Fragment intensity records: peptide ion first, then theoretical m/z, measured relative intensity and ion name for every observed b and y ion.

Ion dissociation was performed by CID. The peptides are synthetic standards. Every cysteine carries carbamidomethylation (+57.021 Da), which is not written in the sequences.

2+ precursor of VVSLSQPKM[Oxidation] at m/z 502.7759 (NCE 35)
[166.053, 170] [y(1)];
[199.144, 250] [b(2)];
[260.133, 10] [y(4)^2+];
[286.176, 110] [b(3)];
[294.148, 40] [y(2)];
[360.191, 20] [y(6)^2+];
[391.201, 370] [y(3)];
[399.260, 100] [b(4)];
[403.707, 90] [y(7)^2+];
[420.253, 160] [b(8)^2+];
[453.242, 90] [y(8)^2+];
[486.292, 130] [b(5)];
[519.260, 90] [y(4)];
[606.292, 360] [y(5)];
[614.351, 190] [b(6)];
[711.404, 40] [b(7)];
[719.376, 140] [y(6)];
[806.408, 1000] [y(7)];
[839.499, 290] [b(8)];
[905.476, 10] [y(8)]

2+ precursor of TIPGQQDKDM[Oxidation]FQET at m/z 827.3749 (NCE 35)
[703.324, 30] [b(12)^2+];
[720.309, 1000] [y(12)^2+];
[767.846, 100] [b(13)^2+];
[1439.611, 10] [y(12)]

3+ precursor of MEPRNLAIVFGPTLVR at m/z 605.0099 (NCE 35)
[261.090, 34] [b(2)];
[274.187, 17] [y(2)];
[293.190, 136] [y(5)^2+];
[387.271, 34] [y(3)];
[395.235, 136] [y(7)^2+];
[406.708, 68] [b(7)^2+];
[444.769, 102] [y(8)^2+];
[463.250, 203] [b(8)^2+];
[488.319, 51] [y(4)];
[501.311, 102] [y(9)^2+];
[512.784, 508] [b(9)^2+];
[536.829, 68] [y(10)^2+];
[585.372, 627] [y(5)];
[586.318, 1000] [b(10)^2+];
[593.371, 119] [y(11)^2+];
[614.829, 390] [b(11)^2+];
[642.393, 831] [y(6)];
[713.879, 34] [b(13)^2+];
[728.443, 85] [y(13)^2+];
[770.421, 51] [b(14)^2+];
[776.970, 136] [y(14)^2+];
[789.462, 661] [y(7)];
[812.408, 85] [b(7)];
[819.955, 68] [b(15)^2+];
[888.530, 102] [y(8)];
[925.492, 169] [b(8)];
[1001.614, 17] [y(9)];
[1024.561, 119] [b(9)];
[1228.651, 34] [b(11)]

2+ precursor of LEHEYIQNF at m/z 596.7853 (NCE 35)
[243.134, 30] [b(2)];
[280.129, 440] [y(2)];
[380.193, 40] [b(3)];
[408.188, 270] [y(3)];
[457.224, 80] [b(7)^2+];
[509.235, 90] [b(4)];
[514.246, 830] [b(8)^2+];
[521.272, 120] [y(4)];
[540.243, 10] [y(8)^2+];
[672.299, 190] [b(5)];
[684.335, 40] [y(5)];
[785.383, 600] [b(6)];
[813.378, 20] [y(6)];
[913.441, 1000] [b(7)];
[950.437, 20] [y(7)];
[1027.484, 160] [b(8)]

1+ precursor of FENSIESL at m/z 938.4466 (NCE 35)
[277.118, 70] [b(2)];
[391.161, 180] [b(3)];
[461.261, 40] [y(4)];
[478.193, 140] [b(4)];
[548.293, 50] [y(5)];
[591.277, 580] [b(5)];
[662.336, 160] [y(6)];
[720.320, 780] [b(6)];
[791.378, 60] [y(7)];
[807.352, 1000] [b(7)]

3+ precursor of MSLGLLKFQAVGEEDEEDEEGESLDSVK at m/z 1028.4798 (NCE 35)
[333.213, 30] [y(3)];
[445.762, 20] [b(8)^2+];
[448.240, 60] [y(4)];
[482.235, 20] [y(9)^2+];
[502.269, 30] [b(5)];
[509.791, 30] [b(9)^2+];
[545.310, 30] [b(10)^2+];
[546.756, 20] [y(10)^2+];
[561.324, 40] [y(5)];
[594.844, 40] [b(11)^2+];
[604.270, 30] [y(11)^2+];
[615.353, 50] [b(6)];
[623.355, 50] [b(12)^2+];
[648.356, 110] [y(6)];
[668.791, 30] [y(12)^2+];
[687.876, 80] [b(13)^2+];
[733.312, 20] [y(13)^2+];
[743.448, 60] [b(7)];
[752.397, 30] [b(14)^2+];
[777.399, 150] [y(7)];
[790.826, 40] [y(14)^2+];
[809.911, 90] [b(15)^2+];
[834.420, 250] [y(8)];
[855.347, 30] [y(15)^2+];
[874.432, 60] [b(16)^2+];
[890.517, 120] [b(8)];
[919.869, 110] [y(16)^2+];
[938.953, 130] [b(17)^2+];
[948.379, 310] [y(17)^2+];
[963.463, 240] [y(9)];
[996.467, 1000] [b(18)^2+];
[997.913, 350] [y(18)^2+];
[1018.575, 90] [b(9)];
[1060.988, 140] [b(19)^2+];
[1089.613, 80] [b(10)];
[1092.505, 310] [y(10)];
[1097.461, 80] [y(20)^2+];
[1125.510, 160] [b(20)^2+];
[1154.020, 80] [b(21)^2+];
[1170.995, 70] [y(21)^2+];
[1188.681, 180] [b(11)];
[1207.532, 330] [y(11)];
[1218.542, 190] [b(22)^2+];
[1235.043, 120] [y(22)^2+];
[1245.702, 50] [b(12)];
[1262.058, 160] [b(23)^2+];
[1291.585, 80] [y(23)^2+];
[1318.600, 140] [b(24)^2+];
[1336.575, 130] [y(12)];
[1348.127, 40] [y(24)^2+];
[1374.745, 50] [b(13)];
[1376.113, 140] [b(25)^2+];
[1376.638, 110] [y(25)^2+];
[1419.629, 50] [b(26)^2+];
[1433.180, 40] [y(26)^2+];
[1465.618, 40] [y(13)];
[1469.163, 80] [b(27)^2+];
[1476.696, 80] [y(27)^2+];
[1503.788, 30] [b(14)];
[1580.645, 40] [y(14)];
[1709.687, 20] [y(15)];
[1876.900, 20] [b(17)];
[1895.751, 20] [y(17)]

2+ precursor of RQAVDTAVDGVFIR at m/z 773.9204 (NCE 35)
[356.204, 10] [b(3)];
[435.271, 10] [y(3)];
[455.272, 20] [b(4)];
[556.788, 10] [b(11)^2+];
[570.299, 550] [b(5)];
[591.361, 1000] [y(5)];
[671.347, 20] [b(6)];
[686.865, 10] [b(13)^2+];
[706.388, 30] [y(6)];
[742.384, 60] [b(7)];
[805.457, 10] [y(7)];
[841.453, 40] [b(8)];
[876.494, 20] [y(8)];
[956.480, 930] [b(9)];
[977.541, 550] [y(9)];
[1013.501, 40] [b(10)];
[1092.568, 40] [y(10)];
[1112.569, 70] [b(11)];
[1191.637, 20] [y(11)];
[1259.638, 30] [b(12)];
[1262.674, 30] [y(12)];
[1372.722, 70] [b(13)];
[1390.733, 60] [y(13)]